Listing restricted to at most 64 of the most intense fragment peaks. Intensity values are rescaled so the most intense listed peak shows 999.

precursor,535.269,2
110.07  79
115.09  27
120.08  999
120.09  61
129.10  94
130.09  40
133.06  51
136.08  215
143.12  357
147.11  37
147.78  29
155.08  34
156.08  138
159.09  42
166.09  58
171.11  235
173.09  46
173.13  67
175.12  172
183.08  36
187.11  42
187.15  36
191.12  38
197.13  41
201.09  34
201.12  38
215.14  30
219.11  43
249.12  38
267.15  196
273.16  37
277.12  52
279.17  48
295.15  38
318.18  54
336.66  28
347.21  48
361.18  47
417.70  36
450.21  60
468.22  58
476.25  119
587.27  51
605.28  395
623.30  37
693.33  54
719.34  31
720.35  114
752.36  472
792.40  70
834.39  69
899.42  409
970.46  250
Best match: VAFFEETAR (very high, 99%)
Mods: none; Molecular formula: C49H72N12O15; Share of listed intensity explained: 69%; Cleavages seen: 7 of 8; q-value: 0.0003; Protein: Aminoacylase-1 (ACY1, Q03154); Organism: Homo sapiens; Measured neutral mass: 1068.523 Da; Specificity: one end was not made by the enzyme
Ions assigned: imm(F) at 120.08; a2 at 143.12; TA-H2O internal at 155.08; b2 at 171.11; TA internal at 173.09; y1 at 175.12; AF-CO internal at 191.12; AF internal at 219.11; FE-CO internal at 249.12; FF-CO internal at 267.15; FE internal at 277.12; FF internal at 295.15; b3 at 318.18; y3 at 347.21; y7++ at 450.21; y4 at 476.25; y5-H2O at 587.27; y5 at 605.28; y6 at 752.36; y7 at 899.42; y8 at 970.46

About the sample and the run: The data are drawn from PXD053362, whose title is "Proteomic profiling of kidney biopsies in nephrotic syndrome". Species: Homo sapiens. Experimental condition: material: laser-microdissected kidney biopsy tissue (FFPE); clinical group: idiopathic nephrotic syndrome. Protease for the digest: trypsin. Instrument: Orbitrap Exploris 480 (fragmentation by HCD).